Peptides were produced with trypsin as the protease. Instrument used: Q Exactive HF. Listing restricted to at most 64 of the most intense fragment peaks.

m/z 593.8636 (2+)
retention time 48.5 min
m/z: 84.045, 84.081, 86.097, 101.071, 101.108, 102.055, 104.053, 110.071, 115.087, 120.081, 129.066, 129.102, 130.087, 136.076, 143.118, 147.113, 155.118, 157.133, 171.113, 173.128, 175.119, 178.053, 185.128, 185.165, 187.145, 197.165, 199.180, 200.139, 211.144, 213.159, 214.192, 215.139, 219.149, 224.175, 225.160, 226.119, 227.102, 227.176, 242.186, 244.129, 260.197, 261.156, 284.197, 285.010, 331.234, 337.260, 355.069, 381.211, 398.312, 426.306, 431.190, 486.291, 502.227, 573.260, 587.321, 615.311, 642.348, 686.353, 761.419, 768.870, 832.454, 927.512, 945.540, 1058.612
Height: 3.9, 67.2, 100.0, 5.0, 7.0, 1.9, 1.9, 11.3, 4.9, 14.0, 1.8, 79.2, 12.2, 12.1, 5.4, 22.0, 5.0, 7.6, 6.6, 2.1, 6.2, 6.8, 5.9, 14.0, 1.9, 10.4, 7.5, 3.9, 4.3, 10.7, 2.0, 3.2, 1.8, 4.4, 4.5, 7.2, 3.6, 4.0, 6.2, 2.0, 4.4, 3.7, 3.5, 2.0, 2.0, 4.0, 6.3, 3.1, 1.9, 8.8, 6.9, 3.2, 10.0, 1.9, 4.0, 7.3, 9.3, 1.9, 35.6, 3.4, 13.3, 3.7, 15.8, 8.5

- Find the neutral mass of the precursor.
  It comes to 1185.713 Da, via (m/z − 1.00728) × 2.

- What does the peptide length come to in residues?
  It has 11 residues.

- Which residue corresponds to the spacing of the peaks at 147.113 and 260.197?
  Spacing 113.084 -> leucine or isoleucine (L/I), residue mass 113.084.

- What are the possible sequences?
  KLLAPGFEAIK
Estimated confidence: 99%
Also possible: none in contention

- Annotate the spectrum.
  immonium E-18 84.045
immonium K-17 84.081
immonium L/I 86.097
a1 101.108
immonium E 102.055
immonium F 120.081
y1-18 129.102
y1-17 130.087
y1 147.113
internal-LA-28 157.133
internal-LA 185.128
internal-LL-28 199.180
a2 214.192
b2-18 224.175
b2-17 225.160
internal-APG 226.119
internal-LL 227.176
b2 242.186
y2 260.197
y3 331.234
b3-18 337.260
y7(2+) 381.211
a4 398.312
b4 426.306
internal-PGFE 431.190
internal-PGFEA 502.227
internal-PGFEAI 615.311
y7 761.419
y8 832.454
y9 945.540